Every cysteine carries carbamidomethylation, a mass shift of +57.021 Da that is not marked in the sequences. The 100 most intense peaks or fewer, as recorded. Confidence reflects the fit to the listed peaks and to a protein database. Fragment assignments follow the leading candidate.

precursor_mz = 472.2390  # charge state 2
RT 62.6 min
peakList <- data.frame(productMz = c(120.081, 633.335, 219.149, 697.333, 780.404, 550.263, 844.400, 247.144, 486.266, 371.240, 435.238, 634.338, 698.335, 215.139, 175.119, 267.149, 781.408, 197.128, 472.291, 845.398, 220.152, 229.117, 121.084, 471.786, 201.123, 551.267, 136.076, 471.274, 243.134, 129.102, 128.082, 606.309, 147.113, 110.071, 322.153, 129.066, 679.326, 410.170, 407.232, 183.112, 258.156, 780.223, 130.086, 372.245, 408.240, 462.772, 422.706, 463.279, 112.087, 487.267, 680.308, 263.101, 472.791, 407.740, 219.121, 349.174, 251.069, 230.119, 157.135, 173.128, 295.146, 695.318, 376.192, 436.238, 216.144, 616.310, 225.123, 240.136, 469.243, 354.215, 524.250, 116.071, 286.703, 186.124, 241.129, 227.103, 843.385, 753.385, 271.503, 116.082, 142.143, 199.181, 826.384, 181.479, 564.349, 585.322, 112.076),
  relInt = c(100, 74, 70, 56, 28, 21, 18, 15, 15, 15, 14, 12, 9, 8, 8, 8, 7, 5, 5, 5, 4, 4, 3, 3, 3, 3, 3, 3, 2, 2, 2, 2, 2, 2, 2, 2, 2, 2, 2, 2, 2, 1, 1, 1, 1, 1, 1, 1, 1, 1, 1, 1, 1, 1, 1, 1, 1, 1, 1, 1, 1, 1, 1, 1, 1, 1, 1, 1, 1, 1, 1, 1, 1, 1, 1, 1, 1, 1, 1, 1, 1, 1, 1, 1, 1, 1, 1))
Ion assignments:
* 120.081 = imm(F)
* 633.335 = y5-CH4SO
* 219.149 = a2
* 697.333 = y5
* 780.404 = y6-CH4SO
* 550.263 = y4
* 844.400 = y6
* 247.144 = b2
* 486.266 = y4-CH4SO
* 371.240 = y3-CH4SO
* 435.238 = y3
* 634.338 = y5-CH4SO 13C
* 698.335 = y5 13C
* 175.119 = y1
* 267.149 = int FF-CO
* 781.408 = y6-CH4SO 13C
* 845.398 = y6 13C
* 220.152 = a2 13C
* 229.117 = int DL
* 121.084 = imm(F) 13C
* 201.123 = int DL-CO
* 551.267 = y4 13C
* 322.153 = y2
* 679.326 = y5-H2O
* 410.170 = int FFD
* 258.156 = y2-CH4SO
* 372.245 = y3-CH4SO 13C
* 422.706 = y6^2
* 112.087 = imm(R-NH3)
* 487.267 = y4-CH4SO 13C
* 680.308 = y5-NH3
* 263.101 = int FD
* 349.174 = y5^2
* 230.119 = int DL 13C
* 295.146 = int FF
* 436.238 = y3 13C
* 826.384 = y6-H2O
Sequences that fit:
1) VFFDLM[Oxidation]R | firm
Modified residues: oxidation on M6
Elemental formula: C44H66N10O11S
Calculated mass: 942.4633 Da
Precursor mass error: +0.1 ppm
Explained intensity: 86%
Bonds covered: 6 of 6

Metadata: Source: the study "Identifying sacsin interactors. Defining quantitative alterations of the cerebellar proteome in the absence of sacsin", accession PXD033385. The study's record names Homo sapiens and Mus musculus. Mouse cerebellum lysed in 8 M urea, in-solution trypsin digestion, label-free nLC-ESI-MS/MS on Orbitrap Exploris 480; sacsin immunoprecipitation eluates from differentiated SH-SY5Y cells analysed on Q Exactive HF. The sample: strain: C57BL/6; material: cerebellum; genotype: wild type; extract: whole tissue lysate (8 M urea); method: Orbitrap Exploris 480. Peptides were produced with trypsin as the protease. Dissociation method: HCD.